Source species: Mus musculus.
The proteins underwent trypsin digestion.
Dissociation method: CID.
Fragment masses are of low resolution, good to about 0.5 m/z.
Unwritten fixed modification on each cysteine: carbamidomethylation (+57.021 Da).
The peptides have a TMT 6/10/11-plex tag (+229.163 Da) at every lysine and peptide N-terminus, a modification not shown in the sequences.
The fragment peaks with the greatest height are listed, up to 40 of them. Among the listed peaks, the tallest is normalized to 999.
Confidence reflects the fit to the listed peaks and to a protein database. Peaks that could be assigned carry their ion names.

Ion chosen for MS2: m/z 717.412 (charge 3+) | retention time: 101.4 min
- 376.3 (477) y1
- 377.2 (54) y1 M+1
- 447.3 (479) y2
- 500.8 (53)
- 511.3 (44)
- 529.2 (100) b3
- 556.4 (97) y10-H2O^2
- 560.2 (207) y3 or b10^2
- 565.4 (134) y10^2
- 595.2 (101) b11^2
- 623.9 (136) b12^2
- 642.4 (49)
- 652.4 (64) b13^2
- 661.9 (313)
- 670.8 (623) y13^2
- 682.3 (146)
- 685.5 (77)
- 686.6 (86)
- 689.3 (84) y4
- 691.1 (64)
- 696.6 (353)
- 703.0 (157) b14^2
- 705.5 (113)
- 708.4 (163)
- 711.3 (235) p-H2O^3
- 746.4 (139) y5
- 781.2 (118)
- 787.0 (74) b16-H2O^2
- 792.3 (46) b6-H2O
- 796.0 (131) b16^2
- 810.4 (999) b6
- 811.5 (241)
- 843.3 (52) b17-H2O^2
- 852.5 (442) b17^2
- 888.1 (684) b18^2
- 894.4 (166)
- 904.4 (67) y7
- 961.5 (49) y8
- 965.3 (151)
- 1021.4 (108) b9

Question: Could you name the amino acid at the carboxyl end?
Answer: That is lysine (K).

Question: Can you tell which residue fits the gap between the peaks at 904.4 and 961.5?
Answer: For a gap of 57.1, the match is glycine (G), with residue mass 57.0.

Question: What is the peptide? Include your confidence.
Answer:
1. ADLPALPGGPAGGTGELAK | firm, 99%